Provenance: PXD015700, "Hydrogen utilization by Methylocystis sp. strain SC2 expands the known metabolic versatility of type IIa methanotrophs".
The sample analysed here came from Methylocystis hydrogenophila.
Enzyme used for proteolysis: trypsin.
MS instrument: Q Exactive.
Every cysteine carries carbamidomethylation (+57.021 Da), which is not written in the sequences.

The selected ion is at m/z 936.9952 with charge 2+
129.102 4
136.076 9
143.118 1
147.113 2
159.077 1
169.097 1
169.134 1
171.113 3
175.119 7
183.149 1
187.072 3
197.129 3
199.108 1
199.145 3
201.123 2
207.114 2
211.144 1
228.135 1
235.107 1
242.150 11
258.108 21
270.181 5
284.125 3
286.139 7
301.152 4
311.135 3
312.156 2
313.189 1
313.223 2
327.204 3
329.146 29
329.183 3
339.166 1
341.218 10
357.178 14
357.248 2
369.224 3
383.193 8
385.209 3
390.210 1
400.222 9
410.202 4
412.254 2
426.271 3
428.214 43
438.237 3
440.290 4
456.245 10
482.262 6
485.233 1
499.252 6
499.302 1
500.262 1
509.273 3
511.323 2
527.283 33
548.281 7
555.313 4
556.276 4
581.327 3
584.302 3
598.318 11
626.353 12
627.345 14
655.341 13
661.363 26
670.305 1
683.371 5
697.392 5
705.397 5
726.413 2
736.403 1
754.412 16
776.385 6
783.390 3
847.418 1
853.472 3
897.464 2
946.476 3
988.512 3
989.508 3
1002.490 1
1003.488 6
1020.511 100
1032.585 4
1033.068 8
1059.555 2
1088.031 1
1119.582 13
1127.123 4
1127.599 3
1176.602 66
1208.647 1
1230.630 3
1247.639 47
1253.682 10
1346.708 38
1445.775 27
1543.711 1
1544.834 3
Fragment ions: y9 = 1020.51, y11 = 1176.60, y12 = 1247.64, b5 = 428.21, y13 = 1346.71, b6 = 527.28, b4 = 329.15, y14 = 1445.78, y6 = 661.36, b3 = 258.11, b9 = 754.41, internal DAAV = 357.18, y10 = 1119.58, b7 = 626.35, internal AAV = 242.15, internal AAVV = 341.22, a5 = 400.22, y5 = 548.28, y1 = 175.12, internal DIG = 286.14, y7 = 776.39, y9-NH3 = 1003.49, internal AVV = 270.18, b8 = 697.39, a4 = 301.15, b5-H2O = 410.20, internal AV = 171.11, b2 = 187.07, internal VV = 199.15, b4-H2O = 311.14, internal VP = 197.13, internal VVAG = 327.20, y15 = 1544.83, b6-H2O = 509.27, b10 = 853.47, a9 = 726.41, internal VP-CO = 169.13, internal VAG = 228.14, internal AV-CO = 143.12, b9-H2O = 736.40, y3 = 390.21, a2 = 159.08
Peptide: ADAAVVVAGVPFDIGTTNR
ID confidence: 0.99
Modifications: none
Precursor mass error: +0.9 ppm
Explained intensity: 74%
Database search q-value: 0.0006
Protein match: Agmatinase (speB, A0ABX6EIS2)
Residues: 20-38
Observed mass: 1871.976 Da